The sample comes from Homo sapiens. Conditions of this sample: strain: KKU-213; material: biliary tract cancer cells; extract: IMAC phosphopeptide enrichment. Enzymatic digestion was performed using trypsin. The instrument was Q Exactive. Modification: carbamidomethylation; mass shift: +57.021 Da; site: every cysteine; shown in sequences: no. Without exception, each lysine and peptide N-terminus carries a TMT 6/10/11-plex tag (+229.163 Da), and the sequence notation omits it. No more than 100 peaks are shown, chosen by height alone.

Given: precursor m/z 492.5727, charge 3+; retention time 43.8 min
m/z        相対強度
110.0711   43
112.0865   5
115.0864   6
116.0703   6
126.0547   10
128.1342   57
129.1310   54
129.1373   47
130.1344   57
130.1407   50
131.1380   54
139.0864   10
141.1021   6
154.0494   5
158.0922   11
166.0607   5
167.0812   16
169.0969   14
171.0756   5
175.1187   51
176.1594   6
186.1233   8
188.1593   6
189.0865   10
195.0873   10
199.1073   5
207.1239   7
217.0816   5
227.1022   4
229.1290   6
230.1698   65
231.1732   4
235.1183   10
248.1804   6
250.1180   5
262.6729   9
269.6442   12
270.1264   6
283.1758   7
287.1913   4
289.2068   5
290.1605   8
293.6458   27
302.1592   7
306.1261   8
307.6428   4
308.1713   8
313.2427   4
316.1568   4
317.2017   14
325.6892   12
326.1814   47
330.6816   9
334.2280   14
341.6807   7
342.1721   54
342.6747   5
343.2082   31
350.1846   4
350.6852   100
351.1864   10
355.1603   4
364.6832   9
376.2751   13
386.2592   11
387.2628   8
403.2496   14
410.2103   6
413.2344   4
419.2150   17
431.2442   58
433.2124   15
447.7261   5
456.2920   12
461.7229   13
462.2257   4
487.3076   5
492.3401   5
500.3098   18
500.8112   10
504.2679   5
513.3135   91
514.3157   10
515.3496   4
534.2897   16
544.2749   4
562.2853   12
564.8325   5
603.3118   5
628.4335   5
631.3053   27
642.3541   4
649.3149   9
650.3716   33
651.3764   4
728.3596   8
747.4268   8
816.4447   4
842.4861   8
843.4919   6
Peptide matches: {"SNMS(+79.97)PHGLPAR": "confident, 99%"}
Modified residues: phosphorylation on S4
Chemical formula: C56[13C]4H100N18[15N]O20PS
Theoretical neutral mass: 1474.6955 Da
Intensity explained: 63%
Source protein: Metastasis-associated protein MTA1 (MTA1, Q13330)
Observed mass: 1474.696 Da
Residues the ladder does not order: P9-A10
Peak assignments: [(513.3135, "y_5"), (230.1698, "intact tag"), (431.2442, "b_2"), (130.1344, "reporter ion"), (128.1342, "reporter ion"), (129.1310, "reporter ion"), (131.1380, "reporter ion"), (175.1187, "y_1"), (130.1407, "reporter ion"), (129.1373, "reporter ion"), (326.1814, "y_3-17"), (110.0711, "imm(H)"), (650.3716, "y_6"), (343.2082, "y_3"), (631.3053, "b_4-98"), (534.2897, "a_3"), (433.2124, "b_6-98(2+)"), (169.0969, "int PA"), (403.2496, "a_2"), (317.2017, "b_1"), (461.7229, "b_7-98(2+)"), (562.2853, "b_3"), (456.2920, "y_4"), (325.6892, "y_6(2+)"), (158.0922, "y_1-17"), (235.1183, "int PH"), (195.0873, "int HG"), (514.3157, "y_5 M+1"), (308.1713, "int HGL"), (728.3596, "b_5-98"), (747.4268, "y_7"), (207.1239, "int PH-28"), (141.1021, "int PA-28"), (229.1290, "y_2-17"), (112.0865, "imm(R-17)"), (289.2068, "a_1"), (231.1732, "intact tag M+1"), (544.2749, "b_3-18"), (816.4447, "y_8-98"), (651.3764, "y_6 M+1"), (413.2344, "b_2-18"), (462.2257, "b_7-98(2+) M+1")]